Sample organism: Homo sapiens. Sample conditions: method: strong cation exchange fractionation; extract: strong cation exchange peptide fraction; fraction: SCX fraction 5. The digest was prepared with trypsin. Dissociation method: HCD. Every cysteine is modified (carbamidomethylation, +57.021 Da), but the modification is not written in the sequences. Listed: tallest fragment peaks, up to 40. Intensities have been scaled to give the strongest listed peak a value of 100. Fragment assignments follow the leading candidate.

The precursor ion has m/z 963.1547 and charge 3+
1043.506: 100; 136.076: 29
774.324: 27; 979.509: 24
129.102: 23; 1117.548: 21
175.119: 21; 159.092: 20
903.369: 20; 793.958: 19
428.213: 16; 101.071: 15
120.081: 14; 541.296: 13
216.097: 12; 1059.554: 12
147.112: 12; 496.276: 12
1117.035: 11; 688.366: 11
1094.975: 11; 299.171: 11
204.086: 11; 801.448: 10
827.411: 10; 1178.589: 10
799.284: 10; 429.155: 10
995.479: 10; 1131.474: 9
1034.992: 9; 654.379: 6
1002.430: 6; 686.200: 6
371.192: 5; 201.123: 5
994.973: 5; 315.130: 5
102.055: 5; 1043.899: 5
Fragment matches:
* 175.119 = y1 +R
* 979.509 = y9
* 1178.589 = y12 +AGA
* 994.973 = y19^2
* 1043.506 = y20^2 +P
* 1117.035 = y21^2 +F
* 299.171 = b3 +IGQ
* 428.213 = b4 +E
* 541.296 = b5 +L
* 654.379 = b6 +L
* 801.448 = b7 +F
* 1034.992 = y20-NH3^2
* 315.130 = int(GQE)
* 371.192 = int(QEL)
* 101.071 = immonium Q
* 102.055 = immonium E
* 120.081 = immonium F
* 995.479 = y19^2 M+1
Match: IGQELLFPPQENVQDAGAPGGHTQNLR selected as M+1
Probability correct: 0.90
Intensity explained: 49%
Backbone bonds with an ion: 9 of 26
Organism: Homo sapiens